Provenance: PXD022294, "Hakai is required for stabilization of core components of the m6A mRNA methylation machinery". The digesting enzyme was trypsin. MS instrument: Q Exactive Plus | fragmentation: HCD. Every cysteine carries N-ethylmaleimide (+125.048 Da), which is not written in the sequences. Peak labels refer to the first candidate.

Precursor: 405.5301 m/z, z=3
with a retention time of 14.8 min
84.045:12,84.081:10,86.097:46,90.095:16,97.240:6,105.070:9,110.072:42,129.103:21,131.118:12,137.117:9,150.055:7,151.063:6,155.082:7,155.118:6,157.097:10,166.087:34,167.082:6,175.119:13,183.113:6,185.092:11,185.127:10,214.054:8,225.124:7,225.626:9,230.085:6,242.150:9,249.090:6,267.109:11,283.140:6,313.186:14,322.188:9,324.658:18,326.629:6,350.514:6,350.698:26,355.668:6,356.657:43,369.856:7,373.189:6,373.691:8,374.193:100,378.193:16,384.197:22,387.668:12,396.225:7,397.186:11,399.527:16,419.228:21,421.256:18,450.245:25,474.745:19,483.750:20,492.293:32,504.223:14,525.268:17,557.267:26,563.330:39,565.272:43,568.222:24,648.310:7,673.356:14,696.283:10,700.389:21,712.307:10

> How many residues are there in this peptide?
10 residues.

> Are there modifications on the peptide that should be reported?
Yes. To be listed: oxidation on M2 and deamidation on Q3.

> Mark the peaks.
110.072 -> imm. H, 175.119 -> y1+, 185.092 -> b2-CH4SO+, 242.150 -> internal-AAV, 249.090 -> b2+, 322.188 -> y2+, 326.629 -> b5++, 350.698 -> y6++, 384.197 -> p-CH4SO+++, 399.527 -> p-H2O+++, 419.228 -> y7++, 421.256 -> y3+, 483.750 -> y8++, 492.293 -> y4+, 525.268 -> y9-CH4SO++, 557.267 -> y9++, 563.330 -> y5+, 700.389 -> y6+

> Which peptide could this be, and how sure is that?
#1 TM(ox)Q(deam)HHAAVFR (0.99)

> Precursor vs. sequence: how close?
Calculation gives m/z 405.5294, hence an error of +1.8 ppm.